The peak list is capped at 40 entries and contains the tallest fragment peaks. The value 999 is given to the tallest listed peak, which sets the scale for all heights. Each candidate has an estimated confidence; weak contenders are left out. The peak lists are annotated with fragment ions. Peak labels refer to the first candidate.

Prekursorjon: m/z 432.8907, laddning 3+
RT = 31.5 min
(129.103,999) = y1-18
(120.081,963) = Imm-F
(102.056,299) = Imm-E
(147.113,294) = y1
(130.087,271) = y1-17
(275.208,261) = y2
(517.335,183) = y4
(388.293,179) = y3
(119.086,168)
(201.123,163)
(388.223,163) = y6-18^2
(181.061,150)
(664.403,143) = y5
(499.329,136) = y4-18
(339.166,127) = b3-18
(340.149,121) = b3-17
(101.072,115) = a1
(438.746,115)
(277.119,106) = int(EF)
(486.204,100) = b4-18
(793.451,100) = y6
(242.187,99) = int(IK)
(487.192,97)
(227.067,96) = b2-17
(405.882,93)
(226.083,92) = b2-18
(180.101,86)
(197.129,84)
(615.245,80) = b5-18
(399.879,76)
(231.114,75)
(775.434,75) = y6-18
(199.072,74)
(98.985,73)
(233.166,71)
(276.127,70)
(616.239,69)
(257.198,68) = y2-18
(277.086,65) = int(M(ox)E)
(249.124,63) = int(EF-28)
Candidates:
1. QDLM(ox)EFEIKK [0.99]
Modifications: oxidation on M4
Elemental formula: C57H93N13O19S
Mass error: +5.5 ppm
Explained intensity: 78%
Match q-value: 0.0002
Precursor neutral mass: 1295.650 Da

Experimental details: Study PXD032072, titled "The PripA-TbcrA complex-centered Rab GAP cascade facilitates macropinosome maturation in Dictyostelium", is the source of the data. Species: Dictyostelium discoideum. Peptides were produced with trypsin as the protease. Spectra were recorded on Q Exactive using HCD fragmentation.